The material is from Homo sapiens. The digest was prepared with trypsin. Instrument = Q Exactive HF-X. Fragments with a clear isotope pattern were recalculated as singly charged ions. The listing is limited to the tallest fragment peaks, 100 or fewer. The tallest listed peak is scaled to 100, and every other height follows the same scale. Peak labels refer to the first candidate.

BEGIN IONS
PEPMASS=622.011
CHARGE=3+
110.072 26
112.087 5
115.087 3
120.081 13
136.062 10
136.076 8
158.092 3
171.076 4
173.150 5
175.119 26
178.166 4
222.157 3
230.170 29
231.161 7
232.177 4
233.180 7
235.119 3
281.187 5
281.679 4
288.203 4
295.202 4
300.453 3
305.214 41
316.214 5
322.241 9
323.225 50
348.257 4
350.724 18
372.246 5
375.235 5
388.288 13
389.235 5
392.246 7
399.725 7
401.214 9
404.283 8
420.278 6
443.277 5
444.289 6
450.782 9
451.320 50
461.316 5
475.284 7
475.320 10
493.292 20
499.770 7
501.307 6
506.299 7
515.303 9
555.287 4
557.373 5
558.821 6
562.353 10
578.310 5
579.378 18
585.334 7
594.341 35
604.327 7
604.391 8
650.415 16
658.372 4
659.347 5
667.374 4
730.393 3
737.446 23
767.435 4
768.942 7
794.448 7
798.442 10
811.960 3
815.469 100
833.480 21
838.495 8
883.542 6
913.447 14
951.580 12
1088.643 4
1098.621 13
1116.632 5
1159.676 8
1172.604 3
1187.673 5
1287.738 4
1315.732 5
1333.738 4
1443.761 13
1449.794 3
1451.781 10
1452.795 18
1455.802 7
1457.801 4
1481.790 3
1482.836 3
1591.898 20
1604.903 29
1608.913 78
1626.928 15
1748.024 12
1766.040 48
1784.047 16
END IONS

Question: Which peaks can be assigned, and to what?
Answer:
112.087  immonium R-NH3
231.161  b1^2
281.679  y2-NH3^2
305.214  cleaved tag
316.214  b3^2
350.724  b4-H3PO4^2
451.320  y1
461.316  b1
515.303  b7-H3PO4^2
555.287  b7-H2O^2
557.373  b2-NH3
558.821  b8-H3PO4^2
562.353  y2-NH3
579.378  y2
594.341  b9-H3PO4^2
650.415  y3
658.372  b10-H3PO4^2
737.446  y4
815.469  b5-H3PO4
838.495  y5
913.447  b5
951.580  y6
1116.632  b8-H3PO4
1187.673  b9-H3PO4
1315.732  b10-H3PO4

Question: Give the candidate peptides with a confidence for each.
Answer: (tmtpro)-RLGS(ph)DLTSAQK(tmtpro)
Conf.: 0.99
Also possible: none close

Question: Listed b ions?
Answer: b1, b3 and b5.

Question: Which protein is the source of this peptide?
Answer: Golgin subfamily A member 3 (GOLGA3, Q08378), residues 980 to 990.

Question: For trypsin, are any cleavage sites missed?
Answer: 1 left uncut: after R1.

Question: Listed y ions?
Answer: y1, y2, y3, y4, y5 and y6.